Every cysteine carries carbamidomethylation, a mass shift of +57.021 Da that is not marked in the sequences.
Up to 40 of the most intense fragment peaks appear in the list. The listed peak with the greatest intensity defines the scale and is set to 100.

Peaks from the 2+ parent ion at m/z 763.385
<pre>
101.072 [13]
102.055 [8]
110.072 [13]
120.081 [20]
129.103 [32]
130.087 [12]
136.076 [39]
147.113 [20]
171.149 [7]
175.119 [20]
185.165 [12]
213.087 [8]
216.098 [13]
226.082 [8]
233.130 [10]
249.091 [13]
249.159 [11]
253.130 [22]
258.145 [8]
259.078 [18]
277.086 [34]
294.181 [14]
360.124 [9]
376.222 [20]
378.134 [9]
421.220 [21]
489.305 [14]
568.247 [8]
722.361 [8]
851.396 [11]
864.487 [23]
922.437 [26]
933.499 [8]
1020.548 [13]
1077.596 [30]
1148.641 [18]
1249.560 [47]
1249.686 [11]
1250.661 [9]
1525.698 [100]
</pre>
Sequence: M[Oxidation]ETAGK[Formyl]FEVLTQK
Estimated probability: 0.90
Other candidates: -
Modified residues: oxidation on M1 and formylation on K6
Elemental formula: C66H108N16O23S
Source protein: Variant surface glycoprotein MITAT 1.2 (P26332)
Peak identities:
101.072,Imm-Q
102.055,Imm-E
120.081,Imm-F
129.103,y1-H2O
130.087,y1-NH3
147.113,y1
213.087,b2-CH4SO
249.091,a2
258.145,y2-NH3
259.078,b2-H2O
277.086,b2
360.124,b3-H2O
376.222,y3
378.134,b3
489.305,y4
864.487,y7
1077.596,y9
1148.641,y10
1249.686,y11

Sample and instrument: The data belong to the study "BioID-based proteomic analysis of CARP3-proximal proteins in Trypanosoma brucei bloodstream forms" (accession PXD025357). Material from Trypanosoma brucei was analysed. Digestion protease: trypsin. MS instrument: Q Exactive. Fragment peaks have been charge-reduced to 1+ wherever their charge could be determined.